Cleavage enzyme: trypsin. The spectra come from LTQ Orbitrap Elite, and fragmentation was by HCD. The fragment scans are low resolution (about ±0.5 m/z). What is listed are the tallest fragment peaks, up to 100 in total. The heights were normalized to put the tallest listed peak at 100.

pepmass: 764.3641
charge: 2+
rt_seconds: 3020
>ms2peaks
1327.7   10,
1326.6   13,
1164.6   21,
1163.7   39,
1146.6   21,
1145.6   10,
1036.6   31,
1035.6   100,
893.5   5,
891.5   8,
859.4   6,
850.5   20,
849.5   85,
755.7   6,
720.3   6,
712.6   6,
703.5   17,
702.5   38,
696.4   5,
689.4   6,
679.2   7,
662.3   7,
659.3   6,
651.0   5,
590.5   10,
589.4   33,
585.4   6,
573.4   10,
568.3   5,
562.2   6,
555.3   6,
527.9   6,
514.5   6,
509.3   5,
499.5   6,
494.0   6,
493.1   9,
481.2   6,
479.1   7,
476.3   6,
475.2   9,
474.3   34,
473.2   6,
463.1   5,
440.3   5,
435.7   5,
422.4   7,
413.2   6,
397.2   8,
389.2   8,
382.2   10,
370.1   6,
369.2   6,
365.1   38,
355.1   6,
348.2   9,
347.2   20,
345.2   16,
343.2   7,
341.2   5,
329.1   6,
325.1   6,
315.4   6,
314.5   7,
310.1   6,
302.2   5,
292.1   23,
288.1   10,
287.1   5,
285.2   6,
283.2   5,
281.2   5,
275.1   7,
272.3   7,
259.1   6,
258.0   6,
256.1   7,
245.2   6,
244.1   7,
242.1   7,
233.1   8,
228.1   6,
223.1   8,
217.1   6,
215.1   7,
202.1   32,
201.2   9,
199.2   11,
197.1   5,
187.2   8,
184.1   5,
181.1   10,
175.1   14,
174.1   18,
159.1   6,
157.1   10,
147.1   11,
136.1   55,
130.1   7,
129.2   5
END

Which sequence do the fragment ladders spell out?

The precursor ion (m/z 764.3641, charge 2+) has a neutral mass of 1526.714 Da.

y ladder from the C-terminus, baseline water + proton = 19.018:
y1 175.1: +156.1 = R
y2 288.1: +113.0 = L/I
y3 345.2: +57.1 = G
y4 474.3: +129.1 = E
y5 589.4: +115.1 = D
y6 702.5: +113.1 = L/I
y7 849.5: +147.0 = F
y8 1035.6: +186.1 = W
y9 1163.7: +128.1 = K/Q
y10 1326.6: +162.9 = Y
Last y ion to MH+: 201.1 = a gap, perhaps N + S

b series, N-terminal end first, starting from the mass of a proton (1.007):
b2 202.1: +201.1 = a gap, perhaps N + S
b3 365.1: +163.0 = Y
b4 493.1: +128.0 = K/Q
b5 679.2: +186.1 = W

Together the steps give (201.1 Da)Y(K/Q)WFLDEGLR, with each open stretch written as its mass. I and L are not distinguished.

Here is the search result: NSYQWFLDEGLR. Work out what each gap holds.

NS accounts for the 201.1 gap (calc. 201.075).
Calculated mass 1526.715 Da; observed 1526.714 Da.

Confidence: very strong, 99%
Fragment ions:
- y1, 175.1
- y2, 288.1
- y3, 345.2
- y4, 474.3
- y5, 589.4
- y6, 702.5
- y7, 849.5
- y8, 1035.6
- y9, 1163.7
- y10, 1326.6
- b2, 202.1
- b3, 365.1
- b4, 493.1
- b5, 679.2
- y1-H2O, 157.1
- y9-H2O, 1145.6
- y9-NH3, 1146.6
- y9-H2O^2, 573.4
- b2-H2O, 184.1
- b3-H2O, 347.2
- b5-NH3, 662.3
- a2, 174.1
- immonium Y, 136.1
- immonium W, 159.1
- y5 13C, 590.5
- y6 13C, 703.5
- y7 13C, 850.5
- y8 13C, 1036.6
- y9 13C, 1164.6
- y10 13C, 1327.7